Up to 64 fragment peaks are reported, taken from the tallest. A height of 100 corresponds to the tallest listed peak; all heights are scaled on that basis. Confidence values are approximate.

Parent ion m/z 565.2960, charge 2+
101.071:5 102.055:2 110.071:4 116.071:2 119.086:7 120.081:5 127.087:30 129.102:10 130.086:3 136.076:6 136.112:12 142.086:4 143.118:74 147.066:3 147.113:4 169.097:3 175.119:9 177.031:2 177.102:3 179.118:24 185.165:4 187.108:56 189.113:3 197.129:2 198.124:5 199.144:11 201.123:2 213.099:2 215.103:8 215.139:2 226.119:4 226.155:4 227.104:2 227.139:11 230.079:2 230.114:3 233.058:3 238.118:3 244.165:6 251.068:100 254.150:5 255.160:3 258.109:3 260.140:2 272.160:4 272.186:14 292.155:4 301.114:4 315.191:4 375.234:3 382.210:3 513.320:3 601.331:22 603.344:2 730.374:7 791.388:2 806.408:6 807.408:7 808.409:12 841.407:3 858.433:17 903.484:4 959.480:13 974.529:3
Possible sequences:
  (+57.02)-LTQEPESIR, probability 85%
  something unlisted, probability 15%
Modifications: carbamidomethylation on the N-terminus; Chemical formula: C47H80N14O18; Bond coverage: 6 of 8; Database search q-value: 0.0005; Organism: Homo sapiens; Neutral mass: 1128.577 Da; Residues the ladder does not order: P5-E6, S7-I8
Explained peaks: 143.118 (a1), 601.331 (y5), 858.433 (y7), 959.480 (y8), 175.119 (y1), 730.374 (y6), 244.165 (a2), 254.150 (b2-H2O), 101.071 (Q immonium), 272.160 (b2), 375.234 (y3), 841.407 (y7-NH3), 382.210 (b3-H2O), 102.055 (E immonium)

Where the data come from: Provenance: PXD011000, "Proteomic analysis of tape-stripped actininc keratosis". Derived from Homo sapiens. Experimental condition: material: skin stratum corneum (tape strip); clinical group: actinic keratosis lesion. The enzyme used for digestion was trypsin. Fragmentation by HCD; spectra measured on Q Exactive.